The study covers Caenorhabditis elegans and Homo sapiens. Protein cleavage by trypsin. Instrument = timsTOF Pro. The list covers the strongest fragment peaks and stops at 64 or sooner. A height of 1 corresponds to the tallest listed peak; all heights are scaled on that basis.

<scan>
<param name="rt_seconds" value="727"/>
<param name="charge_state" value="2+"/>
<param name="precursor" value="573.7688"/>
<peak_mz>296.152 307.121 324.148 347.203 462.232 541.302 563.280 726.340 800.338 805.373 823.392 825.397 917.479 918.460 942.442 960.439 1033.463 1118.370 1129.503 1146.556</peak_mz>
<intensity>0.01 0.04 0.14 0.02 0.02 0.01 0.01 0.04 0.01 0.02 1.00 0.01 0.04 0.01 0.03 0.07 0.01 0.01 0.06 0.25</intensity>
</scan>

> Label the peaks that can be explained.
347.20 -> y3; 462.23 -> y4; 563.28 -> y5; 726.34 -> y6; 823.39 -> y7; 960.44 -> y8; 324.15 -> b2; 800.34 -> b6; 805.37 -> y7-H2O; 942.44 -> y8-H2O; 296.15 -> a2

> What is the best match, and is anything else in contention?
{"WHPYTN(deam)TAR": "almost certain, 99%"}